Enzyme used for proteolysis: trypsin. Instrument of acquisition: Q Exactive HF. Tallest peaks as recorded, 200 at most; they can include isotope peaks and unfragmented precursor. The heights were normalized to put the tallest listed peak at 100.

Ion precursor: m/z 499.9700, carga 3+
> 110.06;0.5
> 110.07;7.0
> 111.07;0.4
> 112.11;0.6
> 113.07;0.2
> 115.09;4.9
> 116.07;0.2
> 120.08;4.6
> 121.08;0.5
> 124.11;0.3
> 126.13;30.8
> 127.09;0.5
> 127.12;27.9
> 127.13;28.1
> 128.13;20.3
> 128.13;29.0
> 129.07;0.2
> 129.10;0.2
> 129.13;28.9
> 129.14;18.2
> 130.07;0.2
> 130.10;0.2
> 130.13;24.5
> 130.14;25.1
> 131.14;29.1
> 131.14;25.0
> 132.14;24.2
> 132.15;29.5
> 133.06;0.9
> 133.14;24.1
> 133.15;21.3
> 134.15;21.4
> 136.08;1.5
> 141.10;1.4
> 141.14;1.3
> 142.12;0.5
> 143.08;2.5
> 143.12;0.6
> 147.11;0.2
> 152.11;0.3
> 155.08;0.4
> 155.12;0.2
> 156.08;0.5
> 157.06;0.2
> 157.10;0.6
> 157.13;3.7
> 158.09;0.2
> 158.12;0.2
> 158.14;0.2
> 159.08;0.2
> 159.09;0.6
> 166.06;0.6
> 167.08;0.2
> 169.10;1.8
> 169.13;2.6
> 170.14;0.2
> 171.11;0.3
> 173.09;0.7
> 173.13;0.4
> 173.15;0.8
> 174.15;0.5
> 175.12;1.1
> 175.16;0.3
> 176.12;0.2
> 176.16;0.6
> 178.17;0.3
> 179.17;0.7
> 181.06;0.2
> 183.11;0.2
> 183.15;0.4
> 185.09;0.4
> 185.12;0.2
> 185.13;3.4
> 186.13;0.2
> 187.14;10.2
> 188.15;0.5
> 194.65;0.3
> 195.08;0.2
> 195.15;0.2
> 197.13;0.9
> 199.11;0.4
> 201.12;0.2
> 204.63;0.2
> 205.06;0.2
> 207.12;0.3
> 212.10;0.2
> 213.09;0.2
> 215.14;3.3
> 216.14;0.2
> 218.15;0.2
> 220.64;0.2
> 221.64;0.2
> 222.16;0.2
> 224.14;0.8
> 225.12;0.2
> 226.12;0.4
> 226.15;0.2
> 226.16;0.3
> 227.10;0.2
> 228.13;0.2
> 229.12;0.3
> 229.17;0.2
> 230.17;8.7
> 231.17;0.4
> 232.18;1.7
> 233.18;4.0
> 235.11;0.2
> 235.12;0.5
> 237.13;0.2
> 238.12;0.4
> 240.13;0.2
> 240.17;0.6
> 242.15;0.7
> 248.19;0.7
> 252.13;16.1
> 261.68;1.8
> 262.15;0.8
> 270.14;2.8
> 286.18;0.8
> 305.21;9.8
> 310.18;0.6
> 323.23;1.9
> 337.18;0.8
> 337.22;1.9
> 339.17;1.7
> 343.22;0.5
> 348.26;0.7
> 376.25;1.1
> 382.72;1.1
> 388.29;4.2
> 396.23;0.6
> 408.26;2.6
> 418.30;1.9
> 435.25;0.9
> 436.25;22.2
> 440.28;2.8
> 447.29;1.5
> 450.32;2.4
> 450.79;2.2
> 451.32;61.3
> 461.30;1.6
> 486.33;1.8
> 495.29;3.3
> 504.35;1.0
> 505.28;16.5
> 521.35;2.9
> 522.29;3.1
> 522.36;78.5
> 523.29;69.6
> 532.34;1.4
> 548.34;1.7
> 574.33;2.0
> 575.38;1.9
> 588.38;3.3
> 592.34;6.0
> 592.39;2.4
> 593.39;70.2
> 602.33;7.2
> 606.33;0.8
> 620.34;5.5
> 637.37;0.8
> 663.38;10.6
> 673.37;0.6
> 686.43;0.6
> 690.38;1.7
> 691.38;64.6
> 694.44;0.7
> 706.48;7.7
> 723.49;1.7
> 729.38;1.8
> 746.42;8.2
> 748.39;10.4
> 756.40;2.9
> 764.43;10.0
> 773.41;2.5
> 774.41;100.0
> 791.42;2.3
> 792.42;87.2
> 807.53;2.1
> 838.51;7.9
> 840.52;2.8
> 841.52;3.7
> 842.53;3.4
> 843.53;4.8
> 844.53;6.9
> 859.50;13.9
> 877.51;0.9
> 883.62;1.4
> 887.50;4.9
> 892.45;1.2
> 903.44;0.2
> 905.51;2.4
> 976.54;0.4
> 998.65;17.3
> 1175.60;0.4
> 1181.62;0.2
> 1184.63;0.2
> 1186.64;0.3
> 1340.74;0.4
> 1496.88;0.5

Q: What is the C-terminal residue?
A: K, lysine.

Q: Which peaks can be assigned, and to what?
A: y1 +K(+304.21) (451.32); y1++ (226.16); y2 +A (522.36); y2++ (261.68); y3 +A (593.39); y4 +I (706.48); y5 +T (807.53); b1 +(+304.21)-M (436.25); b2 +S (523.29); b3 +P (620.34); b4 +A (691.38); b5 +T (792.42); b6 +I (905.51); b7 +A (976.54); y2-H2O (504.35); y3-H2O (575.38); b2-H2O (505.28); b3-H2O (602.33); b4-H2O (673.37); b5-H2O (774.41); b6-H2O (887.50); a1 (408.26); a2 (495.29); a3 (592.34); a4 (663.38); a5 (764.43); a6 (877.51); internal-AA-CO (115.09); internal-PA-CO (141.10); internal-AA (143.08); internal-AT-H2O (155.08); internal-SP-CO (157.10); internal-IA-CO (157.13); internal-SP-H2O (167.08); internal-PA (169.10); internal-AT (173.09); internal-SP (185.09); internal-IA (185.13); internal-TI-CO (187.14); internal-TI-H2O (197.13); internal-TI (215.14); internal-PAT-H2O (252.13); internal-PAT (270.14); internal-ATI (286.18); intact tag (305.21); reporter (126.13); reporter (127.12); reporter (127.13); reporter (128.13); reporter (128.13); reporter (129.13); reporter (129.14); reporter (130.13); reporter (130.14); reporter (131.14); reporter (131.14); reporter (132.14); reporter (132.15); reporter (133.14); reporter (133.15); reporter (134.15); internal-IA-CO 13C (158.14); internal-IA 13C (186.13); internal-TI-CO 13C (188.15); internal-TI 13C (216.14)

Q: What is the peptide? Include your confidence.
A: (+304.21)-MSPATIAAK(+304.21) (confidence 0.99)

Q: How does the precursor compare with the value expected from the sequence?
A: 0.0 ppm, based on a calculated m/z of 499.9700.

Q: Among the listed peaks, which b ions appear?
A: b1, b2, b3, b4, b5, b6 and b7.

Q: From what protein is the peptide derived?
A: MTSS I-BAR domain containing 2 (Mtss2, D4A3S6), residues 425 to 433 (other genes whose proteins hold it: 1).

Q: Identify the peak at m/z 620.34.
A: The m/z 620.34 peak is b3, meaning the first 3 residues (MSP), charge 1+.